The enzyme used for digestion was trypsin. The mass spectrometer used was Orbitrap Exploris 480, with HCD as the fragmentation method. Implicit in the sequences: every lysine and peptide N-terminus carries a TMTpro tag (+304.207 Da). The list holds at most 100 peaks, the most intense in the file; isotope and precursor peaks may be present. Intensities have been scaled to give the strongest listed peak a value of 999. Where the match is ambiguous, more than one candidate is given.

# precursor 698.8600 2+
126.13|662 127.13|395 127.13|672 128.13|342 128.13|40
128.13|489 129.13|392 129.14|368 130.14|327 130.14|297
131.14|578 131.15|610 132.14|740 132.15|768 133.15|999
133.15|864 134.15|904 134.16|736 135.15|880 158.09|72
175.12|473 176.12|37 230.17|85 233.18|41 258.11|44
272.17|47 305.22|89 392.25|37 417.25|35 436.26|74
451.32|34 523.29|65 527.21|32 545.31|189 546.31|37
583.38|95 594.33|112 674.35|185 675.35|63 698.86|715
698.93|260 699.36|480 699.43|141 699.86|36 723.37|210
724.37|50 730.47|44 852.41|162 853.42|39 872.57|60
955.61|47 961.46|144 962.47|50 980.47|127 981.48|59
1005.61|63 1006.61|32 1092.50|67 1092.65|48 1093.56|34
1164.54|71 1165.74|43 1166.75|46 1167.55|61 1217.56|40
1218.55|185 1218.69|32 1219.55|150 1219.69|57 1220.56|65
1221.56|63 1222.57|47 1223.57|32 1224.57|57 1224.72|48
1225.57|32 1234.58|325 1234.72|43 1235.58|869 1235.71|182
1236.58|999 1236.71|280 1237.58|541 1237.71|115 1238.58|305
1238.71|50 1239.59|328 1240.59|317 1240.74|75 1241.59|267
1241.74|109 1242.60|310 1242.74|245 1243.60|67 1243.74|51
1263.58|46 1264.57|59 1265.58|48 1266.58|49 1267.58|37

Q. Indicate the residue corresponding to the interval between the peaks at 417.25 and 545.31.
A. Peak-to-peak difference 128.06; matches glutamine (Q), residue mass 128.06.

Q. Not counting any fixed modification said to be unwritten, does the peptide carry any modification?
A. No, none to report.

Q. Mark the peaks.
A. y1 +R (175.12); y3 +LE (417.25); y4 +Q (545.31); y5 +E (674.35); y8 +SAE (961.46); b1 +M (436.26); b2 +S (523.29); b3 +A (594.33); b4 +E (723.37); b5 +E (852.41); b6 +Q (980.47); b7 +L (1093.56); y1-NH3 (158.09); p^2+ (698.86); cleaved tag (305.22); reporter (126.13); reporter (127.13); reporter (127.13); reporter (128.13); reporter (128.13); reporter (128.13); reporter (129.13); reporter (129.14); reporter (130.14); reporter (130.14); reporter (131.14); reporter (131.15); reporter (132.14); reporter (132.15); reporter (133.15); reporter (133.15); reporter (134.15); reporter (134.16); reporter (135.15); y1 iso1 (176.12); y4 iso1 (546.31); y5 iso1 (675.35); p^2+ iso1 (699.36); p^2+ iso2 (699.86); b4 iso1 (724.37); b5 iso1 (853.42); y8 iso1 (962.47); b6 iso1 (981.48)

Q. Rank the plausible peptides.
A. MSAEEQLER
Chance of being right: 0.99

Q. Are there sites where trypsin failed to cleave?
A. Zero.

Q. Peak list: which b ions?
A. b1, b2, b3, b4, b5, b6 and b7.

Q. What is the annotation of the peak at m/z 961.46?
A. Peak at m/z 961.46, assigned y8: the last 8 residues (SAEEQLER), charge 1+.

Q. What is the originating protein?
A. Pleckstrin homology domain-containing family A member 7 (Plekha7, Q3UIL6), residues 1068 to 1076.